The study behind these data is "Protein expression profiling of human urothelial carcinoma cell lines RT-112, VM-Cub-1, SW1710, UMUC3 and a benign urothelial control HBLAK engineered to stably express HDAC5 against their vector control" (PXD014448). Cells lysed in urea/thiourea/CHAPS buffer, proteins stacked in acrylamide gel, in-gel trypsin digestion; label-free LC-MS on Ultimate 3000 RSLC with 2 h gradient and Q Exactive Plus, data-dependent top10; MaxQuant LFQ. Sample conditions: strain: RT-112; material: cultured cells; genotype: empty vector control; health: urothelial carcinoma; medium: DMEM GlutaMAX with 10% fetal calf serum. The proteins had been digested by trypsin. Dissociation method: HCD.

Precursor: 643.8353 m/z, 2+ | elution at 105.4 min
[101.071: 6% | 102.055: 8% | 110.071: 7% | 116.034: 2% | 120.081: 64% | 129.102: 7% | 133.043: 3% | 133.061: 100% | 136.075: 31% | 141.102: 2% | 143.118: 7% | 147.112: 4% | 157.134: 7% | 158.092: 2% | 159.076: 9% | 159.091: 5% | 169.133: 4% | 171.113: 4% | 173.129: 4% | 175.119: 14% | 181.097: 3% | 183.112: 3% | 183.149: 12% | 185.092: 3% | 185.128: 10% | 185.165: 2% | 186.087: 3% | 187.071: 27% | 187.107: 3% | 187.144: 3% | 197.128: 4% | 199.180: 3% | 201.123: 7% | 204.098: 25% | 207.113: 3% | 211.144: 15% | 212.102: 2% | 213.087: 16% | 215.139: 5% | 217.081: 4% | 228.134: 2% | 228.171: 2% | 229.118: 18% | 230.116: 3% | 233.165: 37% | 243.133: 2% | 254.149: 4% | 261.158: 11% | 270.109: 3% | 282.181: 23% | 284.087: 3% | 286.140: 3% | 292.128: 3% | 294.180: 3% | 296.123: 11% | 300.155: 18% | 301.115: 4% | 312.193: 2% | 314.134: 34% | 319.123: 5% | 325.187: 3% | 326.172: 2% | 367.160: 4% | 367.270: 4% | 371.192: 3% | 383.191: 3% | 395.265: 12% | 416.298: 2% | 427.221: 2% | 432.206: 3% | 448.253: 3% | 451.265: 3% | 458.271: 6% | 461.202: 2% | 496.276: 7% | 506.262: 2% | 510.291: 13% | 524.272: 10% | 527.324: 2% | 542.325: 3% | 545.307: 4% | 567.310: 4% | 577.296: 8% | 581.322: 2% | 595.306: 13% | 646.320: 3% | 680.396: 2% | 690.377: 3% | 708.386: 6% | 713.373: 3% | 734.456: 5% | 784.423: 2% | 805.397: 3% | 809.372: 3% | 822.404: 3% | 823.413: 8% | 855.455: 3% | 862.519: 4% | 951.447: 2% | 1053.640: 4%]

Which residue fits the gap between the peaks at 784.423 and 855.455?
Here the gap is 71.032, a match for alanine (A) with its residue mass of 71.037.

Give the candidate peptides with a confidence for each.
LFPDTPLALDAN
Reliability: near certain
Other contenders: none close

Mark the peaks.
116.034: y1-NH3
120.081: Imm-F
133.061: y1
186.087: y2-H2O
187.071: y2-NH3
204.098: y2
233.165: a2
261.158: b2
282.181: PLA internal
294.180: TPL-H2O internal
296.123: PDT-H2O internal
300.155: ALD internal
301.115: y3-H2O
312.193: TPL internal
314.134: PDT internal
319.123: y3
371.192: ALDA internal
395.265: PLAL internal
432.206: y4
461.202: FPDT internal
510.291: PLALD internal
524.272: PDTPL internal
595.306: PDTPLA internal
713.373: y7
784.423: b7
855.455: b8

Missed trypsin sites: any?
No site was missed.

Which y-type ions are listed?
y1, y2, y3, y4 and y7.

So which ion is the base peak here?
The ion y1 gives the peak at m/z 133.061; it corresponds to the last residue (N), charge 1+.

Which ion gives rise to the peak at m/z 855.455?
The ion observed at m/z 855.455 is b8. It represents the first 8 residues (LFPDTPLA), charge 1+.